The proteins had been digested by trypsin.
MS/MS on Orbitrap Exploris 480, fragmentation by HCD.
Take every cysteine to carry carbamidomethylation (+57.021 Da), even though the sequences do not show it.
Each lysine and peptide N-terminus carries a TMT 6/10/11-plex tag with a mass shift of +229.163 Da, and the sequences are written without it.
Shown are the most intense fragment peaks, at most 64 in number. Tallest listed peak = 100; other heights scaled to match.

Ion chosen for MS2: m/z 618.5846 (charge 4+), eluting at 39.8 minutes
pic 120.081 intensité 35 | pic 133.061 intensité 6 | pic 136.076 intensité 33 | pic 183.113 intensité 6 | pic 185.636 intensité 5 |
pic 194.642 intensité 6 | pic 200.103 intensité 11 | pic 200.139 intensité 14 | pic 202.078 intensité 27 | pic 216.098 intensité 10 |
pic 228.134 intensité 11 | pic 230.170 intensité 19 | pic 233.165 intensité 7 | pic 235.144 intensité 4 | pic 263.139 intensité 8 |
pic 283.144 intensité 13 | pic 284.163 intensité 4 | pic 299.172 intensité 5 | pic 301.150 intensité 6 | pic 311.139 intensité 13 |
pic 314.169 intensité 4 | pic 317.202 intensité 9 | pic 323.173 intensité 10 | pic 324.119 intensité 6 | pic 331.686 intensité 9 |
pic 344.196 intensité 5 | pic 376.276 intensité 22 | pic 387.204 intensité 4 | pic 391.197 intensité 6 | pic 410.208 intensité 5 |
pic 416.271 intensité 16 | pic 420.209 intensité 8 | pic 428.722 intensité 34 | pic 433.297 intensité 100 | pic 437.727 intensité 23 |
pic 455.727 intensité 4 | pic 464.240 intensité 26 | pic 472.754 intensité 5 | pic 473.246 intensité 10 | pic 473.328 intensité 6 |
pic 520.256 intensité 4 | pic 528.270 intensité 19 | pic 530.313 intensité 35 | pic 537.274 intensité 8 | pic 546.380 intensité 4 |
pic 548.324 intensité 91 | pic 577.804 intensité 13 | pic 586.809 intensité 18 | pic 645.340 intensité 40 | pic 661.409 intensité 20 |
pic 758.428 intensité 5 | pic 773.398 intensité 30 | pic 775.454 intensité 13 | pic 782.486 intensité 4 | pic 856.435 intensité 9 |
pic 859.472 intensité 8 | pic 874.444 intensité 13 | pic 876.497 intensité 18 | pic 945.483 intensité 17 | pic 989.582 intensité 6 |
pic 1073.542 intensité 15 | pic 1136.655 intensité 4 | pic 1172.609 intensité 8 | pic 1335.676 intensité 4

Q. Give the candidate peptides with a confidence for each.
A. SVNDQTAQVYFITNLDGK
Match confidence: 0.99

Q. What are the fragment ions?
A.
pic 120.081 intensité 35 imm. F | pic 133.061 intensité 6 ? | pic 136.076 intensité 33 imm. Y | pic 183.113 intensité 6 ? | pic 185.636 intensité 5 ? |
pic 194.642 intensité 6 ? | pic 200.103 intensité 11 int AQ | pic 200.139 intensité 14 int QV-CO | pic 202.078 intensité 27 ? | pic 216.098 intensité 10 int TN |
pic 228.134 intensité 11 int QV | pic 230.170 intensité 19 intact tag | pic 233.165 intensité 7 ? | pic 235.144 intensité 4 int VY-CO | pic 263.139 intensité 8 int VY |
pic 283.144 intensité 13 int YF-CO | pic 284.163 intensité 4 ? | pic 299.172 intensité 5 int AQV | pic 301.150 intensité 6 int QTA | pic 311.139 intensité 13 int YF |
pic 314.169 intensité 4 ? | pic 317.202 intensité 9 b1 | pic 323.173 intensité 10 ? | pic 324.119 intensité 6 ? | pic 331.686 intensité 9 ? |
pic 344.196 intensité 5 ? | pic 376.276 intensité 22 y1 | pic 387.204 intensité 4 ? | pic 391.197 intensité 6 int QVY | pic 410.208 intensité 5 int VYF |
pic 416.271 intensité 16 b2 | pic 420.209 intensité 8 ? | pic 428.722 intensité 34 ? | pic 433.297 intensité 100 y2 | pic 437.727 intensité 23 ? |
pic 455.727 intensité 4 ? | pic 464.240 intensité 26 ? | pic 472.754 intensité 5 ? | pic 473.246 intensité 10 ? | pic 473.328 intensité 6 ? |
pic 520.256 intensité 4 ? | pic 528.270 intensité 19 ? | pic 530.313 intensité 35 b3 | pic 537.274 intensité 8 ? | pic 546.380 intensité 4 ? |
pic 548.324 intensité 91 y3 | pic 577.804 intensité 13 ? | pic 586.809 intensité 18 ? | pic 645.340 intensité 40 b4 | pic 661.409 intensité 20 y4 |
pic 758.428 intensité 5 y5-NH3 | pic 773.398 intensité 30 b5 | pic 775.454 intensité 13 y5 | pic 782.486 intensité 4 ? | pic 856.435 intensité 9 b6-H2O |
pic 859.472 intensité 8 y6-NH3 | pic 874.444 intensité 13 b6 | pic 876.497 intensité 18 y6 | pic 945.483 intensité 17 b7 | pic 989.582 intensité 6 y7 |
pic 1073.542 intensité 15 b8 | pic 1136.655 intensité 4 y8 | pic 1172.609 intensité 8 b9 | pic 1335.676 intensité 4 b10

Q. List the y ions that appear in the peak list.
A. y1, y2, y3, y4, y5, y6, y7 and y8.